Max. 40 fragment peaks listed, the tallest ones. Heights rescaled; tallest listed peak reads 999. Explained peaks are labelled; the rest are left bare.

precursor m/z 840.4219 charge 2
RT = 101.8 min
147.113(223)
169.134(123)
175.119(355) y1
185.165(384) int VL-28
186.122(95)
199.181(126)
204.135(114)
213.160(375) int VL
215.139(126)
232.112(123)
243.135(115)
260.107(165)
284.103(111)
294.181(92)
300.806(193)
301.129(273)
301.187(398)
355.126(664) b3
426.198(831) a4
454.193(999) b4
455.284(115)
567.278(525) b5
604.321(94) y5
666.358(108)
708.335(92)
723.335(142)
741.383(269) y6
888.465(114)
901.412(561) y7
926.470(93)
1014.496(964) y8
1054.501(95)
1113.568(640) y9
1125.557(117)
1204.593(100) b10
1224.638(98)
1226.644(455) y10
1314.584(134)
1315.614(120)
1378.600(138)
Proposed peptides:
1. (pyro)-QENVLVIC(cam)HQAVMR [high, 99%]
Calculated monoisotopic mass: 1678.8283 Da; Precursor mass error: +0.5 ppm; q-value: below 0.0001; Stretches of unproven order: Q1-N3, A11-M13

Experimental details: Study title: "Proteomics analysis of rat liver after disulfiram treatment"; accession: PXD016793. The sample was obtained from Rattus norvegicus. Sample details: strain: Sprague-Dawley; material: liver; treatment: disulfiram; dose: 100 mg/kg body weight; medium: standard diet; time: 12 weeks. Protease for the digest: trypsin. Instrument and fragmentation method: Q Exactive, HCD.